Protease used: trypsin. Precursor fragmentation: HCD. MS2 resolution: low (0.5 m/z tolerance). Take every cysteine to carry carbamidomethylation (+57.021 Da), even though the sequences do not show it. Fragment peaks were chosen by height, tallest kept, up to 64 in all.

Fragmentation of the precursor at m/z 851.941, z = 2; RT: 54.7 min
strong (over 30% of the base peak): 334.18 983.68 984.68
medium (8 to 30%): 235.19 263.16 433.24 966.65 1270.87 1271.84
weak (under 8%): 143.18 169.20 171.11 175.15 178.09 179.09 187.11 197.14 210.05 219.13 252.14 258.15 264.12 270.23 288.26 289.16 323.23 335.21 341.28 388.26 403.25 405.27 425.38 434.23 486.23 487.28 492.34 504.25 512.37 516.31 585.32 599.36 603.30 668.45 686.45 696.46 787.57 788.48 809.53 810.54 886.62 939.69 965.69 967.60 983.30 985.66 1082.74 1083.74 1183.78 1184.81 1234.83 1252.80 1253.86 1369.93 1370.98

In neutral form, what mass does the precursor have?
First m/z − 1.00728, then × 2: 1701.867 Da.

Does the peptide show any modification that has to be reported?
Negative.

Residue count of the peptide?
Residue count: 16.

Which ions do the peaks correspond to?
175.15 = y1, 425.38 = y3, 686.45 = y6, 787.57 = y7, 886.62 = y8, 983.68 = y9, 1082.74 = y10, 1183.78 = y11, 1270.87 = y12, 1369.93 = y13, 263.16 = b2, 334.18 = b3, 433.24 = b4, 270.23 = y2-H2O, 965.69 = y9-H2O, 966.65 = y9-NH3, 1252.80 = y12-H2O, 603.30 = b6-H2O, 235.19 = a2, 405.27 = a4, 434.23 = b4 M+1, 788.48 = y7 M+1, 967.60 = y9-NH3 M+1, 984.68 = y9 M+1, 1083.74 = y10 M+1, 1184.81 = y11 M+1, 1271.84 = y12 M+1, 1370.98 = y13 M+1

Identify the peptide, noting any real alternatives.
* DFAVSTVPVTSSSHLR (near certain)

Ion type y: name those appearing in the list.
y1, y3, y6, y7, y8, y9, y10, y11, y12 and y13.